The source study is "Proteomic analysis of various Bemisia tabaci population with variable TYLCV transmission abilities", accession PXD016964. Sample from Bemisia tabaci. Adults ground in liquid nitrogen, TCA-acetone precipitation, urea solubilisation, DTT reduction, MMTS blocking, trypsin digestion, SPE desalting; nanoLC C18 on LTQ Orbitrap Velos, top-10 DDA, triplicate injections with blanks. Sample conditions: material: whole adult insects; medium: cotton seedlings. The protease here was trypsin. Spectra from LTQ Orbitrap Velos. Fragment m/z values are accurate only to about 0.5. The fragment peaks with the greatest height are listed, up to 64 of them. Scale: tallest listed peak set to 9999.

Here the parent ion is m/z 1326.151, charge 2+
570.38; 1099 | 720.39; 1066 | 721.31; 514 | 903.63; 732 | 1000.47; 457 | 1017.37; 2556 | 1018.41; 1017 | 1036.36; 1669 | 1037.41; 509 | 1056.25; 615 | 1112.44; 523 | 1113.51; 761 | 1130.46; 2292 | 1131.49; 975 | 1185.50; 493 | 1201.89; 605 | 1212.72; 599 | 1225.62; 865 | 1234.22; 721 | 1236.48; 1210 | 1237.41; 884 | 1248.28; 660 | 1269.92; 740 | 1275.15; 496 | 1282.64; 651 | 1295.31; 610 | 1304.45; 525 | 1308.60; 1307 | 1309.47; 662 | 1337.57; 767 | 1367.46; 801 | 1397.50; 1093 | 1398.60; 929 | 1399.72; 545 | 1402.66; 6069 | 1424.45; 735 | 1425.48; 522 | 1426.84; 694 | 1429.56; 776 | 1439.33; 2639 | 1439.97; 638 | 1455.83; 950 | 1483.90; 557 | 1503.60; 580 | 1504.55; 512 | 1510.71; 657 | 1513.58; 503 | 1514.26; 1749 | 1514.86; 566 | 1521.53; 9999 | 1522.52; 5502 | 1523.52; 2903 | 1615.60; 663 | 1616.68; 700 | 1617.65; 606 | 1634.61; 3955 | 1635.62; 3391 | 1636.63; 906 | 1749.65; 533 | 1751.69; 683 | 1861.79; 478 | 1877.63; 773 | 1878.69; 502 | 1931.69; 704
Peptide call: LKNVDGFQDLPSTSISNDMSEVVR (strong)
Elemental formula: C112H183N31O41S
Explained intensity: 56%
Protein's organism: Bemisia tabaci
Order not shown by the fragments: L1-D5, G6-F7, S14-I15, S16-D18, M19-R24
Marked peaks:
570.38	b5
720.39	y6
721.31	y6+i
1000.47	b9-17
1017.37	b9
1018.41	b9+i
1036.36	y9
1037.41	y9+i
1112.44	b10-18
1113.51	b10-17
1130.46	b10
1131.49	b10+i
1236.48	y11
1237.41	y11+i
1337.57	y12
1397.50	b13-18
1424.45	y13
1425.48	y13+i
1503.60	y14-18
1521.53	y14
1522.52	y14+i
1615.60	b15
1634.61	y15
1635.62	y15+i
1749.65	y16
1877.63	y17
1878.69	y17+i
1931.69	b18